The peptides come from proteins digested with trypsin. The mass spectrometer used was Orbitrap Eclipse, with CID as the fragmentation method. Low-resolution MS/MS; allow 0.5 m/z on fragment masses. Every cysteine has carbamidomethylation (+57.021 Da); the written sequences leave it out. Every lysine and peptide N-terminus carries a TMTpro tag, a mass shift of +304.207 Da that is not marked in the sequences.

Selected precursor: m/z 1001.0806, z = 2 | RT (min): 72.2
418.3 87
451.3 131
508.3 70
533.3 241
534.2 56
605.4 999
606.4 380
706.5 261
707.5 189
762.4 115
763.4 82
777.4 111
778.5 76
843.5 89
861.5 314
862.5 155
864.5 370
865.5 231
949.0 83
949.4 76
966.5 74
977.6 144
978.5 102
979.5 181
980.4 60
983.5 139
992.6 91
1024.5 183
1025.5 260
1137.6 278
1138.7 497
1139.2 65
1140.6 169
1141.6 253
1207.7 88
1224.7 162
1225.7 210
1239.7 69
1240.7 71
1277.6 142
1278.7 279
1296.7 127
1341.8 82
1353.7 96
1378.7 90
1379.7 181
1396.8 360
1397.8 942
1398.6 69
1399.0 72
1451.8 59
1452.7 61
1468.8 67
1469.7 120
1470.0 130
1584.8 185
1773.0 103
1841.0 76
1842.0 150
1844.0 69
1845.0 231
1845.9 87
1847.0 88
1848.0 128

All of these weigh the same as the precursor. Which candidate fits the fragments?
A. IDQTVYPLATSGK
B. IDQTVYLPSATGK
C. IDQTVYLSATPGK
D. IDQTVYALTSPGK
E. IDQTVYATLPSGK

IDQTVYLSATPGK, candidate C.

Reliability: almost certain
Assigned peaks: 605.4 [y3] | 606.4 [y3 isotope] | 864.5 [y6] | 1396.8 [b10] | 861.5 [b5] | 1278.7 [b9-NH3] | 1137.6 [b7] | 706.5 [y4] | 533.3 [b2] | 865.5 [y6 isotope] | 1024.5 [b6] | 1379.7 [b10-NH3] | 1140.6 [y8] | 1224.7 [b8] | 862.5 [b5 isotope] | 977.6 [y7] | 1277.6 [b9-H2O] | 451.3 [y1] | 762.4 [b4] | 777.4 [y5] | 978.5 [y7 isotope] | 1378.7 [b10-H2O] | 843.5 [b5-H2O] | 1207.7 [b8-NH3] | 418.3 [b1] | 508.3 [y2] | 1239.7 [y9] | 1468.8 [y11] | 1452.7 [y11-NH3 isotope] | 1451.8 [y11-NH3] | 534.2 [b2 isotope]